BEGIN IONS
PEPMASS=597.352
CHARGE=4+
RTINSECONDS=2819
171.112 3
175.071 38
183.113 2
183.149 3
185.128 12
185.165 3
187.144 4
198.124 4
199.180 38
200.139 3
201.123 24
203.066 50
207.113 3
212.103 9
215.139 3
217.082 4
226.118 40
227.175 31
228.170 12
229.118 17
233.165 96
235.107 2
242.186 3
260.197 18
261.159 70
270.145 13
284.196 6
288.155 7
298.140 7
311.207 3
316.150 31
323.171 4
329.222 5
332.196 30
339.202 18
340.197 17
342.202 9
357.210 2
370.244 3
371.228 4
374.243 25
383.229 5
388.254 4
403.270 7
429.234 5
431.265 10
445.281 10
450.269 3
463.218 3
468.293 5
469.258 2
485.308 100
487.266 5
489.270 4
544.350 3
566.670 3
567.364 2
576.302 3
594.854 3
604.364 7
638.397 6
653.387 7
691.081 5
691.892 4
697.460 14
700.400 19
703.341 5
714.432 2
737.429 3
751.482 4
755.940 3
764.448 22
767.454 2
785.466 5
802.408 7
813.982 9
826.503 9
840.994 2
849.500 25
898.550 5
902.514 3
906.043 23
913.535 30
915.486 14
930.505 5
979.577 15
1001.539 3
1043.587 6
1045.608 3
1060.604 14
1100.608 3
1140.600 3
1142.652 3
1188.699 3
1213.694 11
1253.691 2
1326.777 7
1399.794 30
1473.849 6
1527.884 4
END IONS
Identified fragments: 260.197 is y2 +IK, 388.254 is y3 +Q, 485.308 is y4 +P, 697.460 is y6 +VL, 826.503 is y7 +E, 913.535 is y8 +S, 1060.604 is y9 +F, 1188.699 is y10 +K, 594.854 is y10^2, 1399.794 is y12 +PN, 700.400 is y12^2, 1527.884 is y13 +K, 764.448 is y13^2, 813.982 is y14^2 +V, 849.500 is y15^2 +A, 566.670 is y15^3, 906.043 is y16^2 +L, 604.364 is y16^3, 979.577 is y17^2 +F, 653.387 is y17^3, 691.081 is y18^3 +L, 203.066 is b2 +SD, 316.150 is b3 +I, 429.234 is b4 +L, 576.302 is b5 +F, 1326.777 is b12, 1473.849 is b13 +F, 737.429 is b13^2, 242.186 is y2-H2O, 370.244 is y3-H2O, 371.228 is y3-NH3, 691.892 is y12-NH3^2, 755.940 is y13-NH3^2, 840.994 is y15-NH3^2, 298.140 is b3-H2O, 175.071 is a2, 288.155 is a3, 171.112 is int AV, 185.128 is int LA, 198.124 is int PQ-CO, 199.180 is int IL-CO, 201.123 is int DI-CO, 207.113 is int FS-CO, 212.103 is int PN, 217.082 is int SE, 226.118 is int PQ, 227.175 is int IL, 228.170 is int VK, 229.118 is int DI, 233.165 is int LF-CO, 235.107 is int FS, 261.159 is int LF, 284.196 is int LAV, 332.196 is int FLA, 339.202 is int LPQ, 340.197 is int KPN, 342.202 is int DIL, 374.243 is int ILF, 431.265 is int FLAV, 445.281 is int LFLA, 463.218 is int FSEV, 468.293 is int KPNK, 487.266 is int PNKF, 489.270 is int DILF, 703.341 is int PNKFSE
Peptide matches: {"SDILFLAVKPNKFSEVLPQIK": "high, 99%"}
PTMs: none | Formula: C113H184N26O30 | Calculated monoisotopic mass: 2385.3672 Da | Bond coverage: 16 of 20 | Measured neutral mass: 2385.379 Da | Stretches of unproven order: S1-D2, P10-N11, V16-L17, I20-K21

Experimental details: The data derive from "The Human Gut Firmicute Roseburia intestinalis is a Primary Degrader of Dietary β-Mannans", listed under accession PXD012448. This one is from Roseburia intestinalis L1-82. Proteolysis was carried out with trypsin. Data were collected with HCD fragmentation on Q Exactive.